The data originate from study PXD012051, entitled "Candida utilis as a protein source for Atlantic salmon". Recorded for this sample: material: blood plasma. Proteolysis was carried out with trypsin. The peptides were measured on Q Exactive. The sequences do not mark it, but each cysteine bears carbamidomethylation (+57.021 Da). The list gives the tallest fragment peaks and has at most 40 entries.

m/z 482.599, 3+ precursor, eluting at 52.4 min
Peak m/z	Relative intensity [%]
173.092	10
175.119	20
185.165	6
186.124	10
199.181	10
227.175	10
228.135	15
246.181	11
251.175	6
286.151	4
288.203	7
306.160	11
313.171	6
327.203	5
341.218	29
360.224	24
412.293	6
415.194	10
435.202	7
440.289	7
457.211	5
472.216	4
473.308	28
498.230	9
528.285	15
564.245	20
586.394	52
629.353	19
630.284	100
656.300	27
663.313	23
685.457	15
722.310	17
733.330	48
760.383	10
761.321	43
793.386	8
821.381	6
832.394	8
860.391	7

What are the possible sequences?
REETNMVIINVK (99%)

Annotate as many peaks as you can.
ion	m/z
b5	630.284
y5	586.394
a6	733.330
b6	761.321
IIN internal	341.218
y4	473.308
y3	360.224
y6	685.457
IN internal	228.135
y2	246.181
b3	415.194
II internal	227.175
II-CO internal	199.181
b4-H2O	498.230
a7	832.394
VIIN internal	440.289
b7	860.391
INV internal	327.203
b2	286.151

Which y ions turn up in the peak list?
y2, y3, y4, y5 and y6.

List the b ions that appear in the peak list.
b2, b3, b5, b6 and b7.

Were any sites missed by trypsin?
missed=1; after R1.